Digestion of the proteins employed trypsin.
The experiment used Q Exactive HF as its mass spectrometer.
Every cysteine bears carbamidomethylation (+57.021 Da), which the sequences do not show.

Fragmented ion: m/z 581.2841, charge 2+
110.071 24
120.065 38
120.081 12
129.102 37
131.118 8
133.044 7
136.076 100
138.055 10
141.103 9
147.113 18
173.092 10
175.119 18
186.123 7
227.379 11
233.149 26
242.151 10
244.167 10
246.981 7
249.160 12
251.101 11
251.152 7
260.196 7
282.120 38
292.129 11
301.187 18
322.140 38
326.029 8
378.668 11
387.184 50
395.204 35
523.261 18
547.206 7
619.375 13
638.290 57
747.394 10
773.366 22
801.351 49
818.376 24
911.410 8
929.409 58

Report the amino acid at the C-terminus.
That is threonine (T).

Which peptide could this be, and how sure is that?
1. SGHIQDYQIT: 90%

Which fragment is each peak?
110.071  Imm-H
120.065  y1
136.076  Imm-Y
233.149  y2
242.151  int. IQ
251.152  int. HI
282.120  b3
292.129  int. YQ
395.204  b4
523.261  b5
638.290  b6
801.351  b7
929.409  b8

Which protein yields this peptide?
EGF-like repeat and discoidin I-like domain-containing protein 3 (EDIL3, O43854), residues 327 to 336.

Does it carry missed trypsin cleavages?
None were missed.